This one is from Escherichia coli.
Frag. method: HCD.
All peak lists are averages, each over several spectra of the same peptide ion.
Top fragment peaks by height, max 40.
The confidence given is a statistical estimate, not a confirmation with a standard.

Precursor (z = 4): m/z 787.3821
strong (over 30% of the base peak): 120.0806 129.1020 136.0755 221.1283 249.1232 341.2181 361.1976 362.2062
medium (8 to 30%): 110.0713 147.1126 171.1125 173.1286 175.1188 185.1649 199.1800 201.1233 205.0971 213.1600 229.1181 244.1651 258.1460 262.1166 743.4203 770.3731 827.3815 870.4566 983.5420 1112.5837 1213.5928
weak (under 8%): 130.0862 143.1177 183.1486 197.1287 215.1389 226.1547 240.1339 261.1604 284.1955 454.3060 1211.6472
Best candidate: SDADIEKLPYITFPEGSEEHTYLHAQR
Confidence in the match: 0.60
Alternatives: DIEENYHAQFMEQALHQAGFETRILR, 0.10; none of these, 0.30
The fragments do not clearly separate these candidates.
Assigned peaks under the best match:
y1 175.1188
y14^2 827.3815
y6-17 770.3731
y7-18 870.4566
int ITF 362.2062
imm(H) 110.0713
imm(F) 120.0806
imm(Y) 136.0755